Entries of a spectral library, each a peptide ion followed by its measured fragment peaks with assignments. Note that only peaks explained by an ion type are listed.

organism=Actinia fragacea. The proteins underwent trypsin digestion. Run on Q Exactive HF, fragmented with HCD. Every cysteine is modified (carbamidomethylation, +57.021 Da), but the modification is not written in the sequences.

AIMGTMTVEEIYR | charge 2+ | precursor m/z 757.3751
102.056, Intensität 8 imm(E)
104.053, Intensität 47 imm(M)
136.076, Intensität 17 imm(Y)
157.134, Intensität 100 a2
173.129, Intensität 9 internal TV-28
175.119, Intensität 26 y1
183.113, Intensität 5 internal TV-18
185.129, Intensität 70 b2
189.070, Intensität 9 internal MG
201.124, Intensität 19 internal TV
215.139, Intensität 5 internal EI-28
229.119, Intensität 21 internal VE
233.095, Intensität 6 internal TM
243.134, Intensität 6 internal EI
259.092, Intensität 8 internal EE
272.107, Intensität 16 internal MGT-18
290.118, Intensität 21 internal MGT
316.168, Intensität 8 b3
338.182, Intensität 9 y2
451.267, Intensität 18 y3
456.229, Intensität 5 b5-18
562.277, Intensität 8 y9-18(2+)
580.310, Intensität 17 y4
590.786, Intensität 6 y10-18(2+)
709.352, Intensität 38 y5
808.421, Intensität 34 y6
909.467, Intensität 72 y7
1040.510, Intensität 55 y8
1141.553, Intensität 24 y9
1180.568, Intensität 13 y10-18
1198.577, Intensität 75 y10
1311.601, Intensität 10 y11-18
1329.618, Intensität 54 y11
Confidence: very high, 99%

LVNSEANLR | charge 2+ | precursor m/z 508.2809
102.056, Intensität 6 imm(E)
112.087, Intensität 3 imm(R-17)
158.093, Intensität 3 y1-17
174.088, Intensität 3 internal NS-28
175.119, Intensität 18 y1
185.165, Intensität 78 a2
202.082, Intensität 4 internal NS
213.160, Intensität 21 b2
214.119, Intensität 3 internal VN
288.204, Intensität 3 y2
327.204, Intensität 3 b3
385.220, Intensität 3 y3-17
393.199, Intensität 2 y7-18(2+)
402.246, Intensität 5 y3
473.283, Intensität 21 y4
602.327, Intensität 11 y5
671.345, Intensität 3 y6-18
689.358, Intensität 27 y6
785.396, Intensität 5 y7-18
786.376, Intensität 17 y7-17
803.400, Intensität 100 y7
885.448, Intensität 3 y8-17
902.469, Intensität 10 y8
Confidence: very high, 99%

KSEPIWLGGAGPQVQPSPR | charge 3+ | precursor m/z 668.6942
101.071, Intensität 11 imm(Q)
102.055, Intensität 23 imm(E)
159.091, Intensität 28 imm(W)
175.118, Intensität 12 y1
226.118, Intensität 20 internal AGP
255.144, Intensität 12 y2-17
283.140, Intensität 12 internal GPQ
359.204, Intensität 9 y3
446.238, Intensität 13 y8-17(2+)
454.749, Intensität 29 y8(2+)
456.254, Intensität 100 y4
555.312, Intensität 16 b5
584.314, Intensität 60 y5
683.384, Intensität 52 y6
741.388, Intensität 20 b6
794.416, Intensität 13 y7-17
908.497, Intensität 19 y8
1039.545, Intensität 12 b10
1096.568, Intensität 25 b11
1150.583, Intensität 13 y12
Confidence: very high, 99%